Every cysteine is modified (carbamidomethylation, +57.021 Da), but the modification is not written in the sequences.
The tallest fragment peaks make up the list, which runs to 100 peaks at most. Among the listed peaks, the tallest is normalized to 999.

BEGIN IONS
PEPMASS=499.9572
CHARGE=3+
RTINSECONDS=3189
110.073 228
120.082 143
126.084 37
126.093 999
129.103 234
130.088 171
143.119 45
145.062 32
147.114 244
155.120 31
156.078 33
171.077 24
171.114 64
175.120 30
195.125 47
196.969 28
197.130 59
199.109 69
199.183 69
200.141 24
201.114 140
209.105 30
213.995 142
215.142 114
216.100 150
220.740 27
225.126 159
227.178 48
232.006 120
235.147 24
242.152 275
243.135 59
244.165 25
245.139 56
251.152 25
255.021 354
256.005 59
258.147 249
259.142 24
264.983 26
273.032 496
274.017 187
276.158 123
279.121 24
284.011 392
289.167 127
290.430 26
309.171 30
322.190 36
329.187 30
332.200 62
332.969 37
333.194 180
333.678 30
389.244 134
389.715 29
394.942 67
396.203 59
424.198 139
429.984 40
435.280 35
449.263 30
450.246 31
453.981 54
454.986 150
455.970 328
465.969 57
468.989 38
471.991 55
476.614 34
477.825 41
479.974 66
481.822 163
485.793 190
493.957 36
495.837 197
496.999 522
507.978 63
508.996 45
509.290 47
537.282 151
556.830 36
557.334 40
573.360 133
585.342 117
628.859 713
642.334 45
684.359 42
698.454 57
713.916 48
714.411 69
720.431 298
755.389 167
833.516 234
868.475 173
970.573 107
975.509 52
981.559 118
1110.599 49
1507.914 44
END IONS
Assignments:
- 147.114: y1 +K
- 276.158: y2 +E
- 389.244: y3 +L
- 195.125: y3++
- 573.360: y5 +AL
- 720.431: y6 +F
- 833.516: y7 +L
- 970.573: y8 +H
- 485.793: y8++
- 556.830: y10++ +AA
- 585.342: y11++ +G
- 628.859: y12++ +S
- 713.916: y13++ +K(ac)
- 242.152: b2 +AK(ac)
- 329.187: b3 +S
- 389.715: b8++
- 129.103: y1-H2O
- 130.088: y1-NH3
- 258.147: y2-H2O
- 225.126: b2-NH3
- 493.957: prec-H2O+++
- 216.100: int. SGA
- 322.190: int. AHL
- 332.200: int. LFA
- 110.073: immonium H
- 120.082: immonium F
- 126.093: immonium K(ac)-NH3
- 143.119: immonium K(ac)
- 557.334: y10++ isotope
Interpretation: AK(ac)SGAAHLFALLEK
Assignment confidence: 50%
Runners-up: (ac)-AKSGAAHLFALLEK (45%)
From protein: ATP-binding cassette sub-family B member 5 (ABCB5, Q2M3G0)
Residues: 981-994
Precursor neutral mass: 1496.850 Da

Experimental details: organism=Homo sapiens. The protease here was trypsin. How were the ions fragmented? By HCD.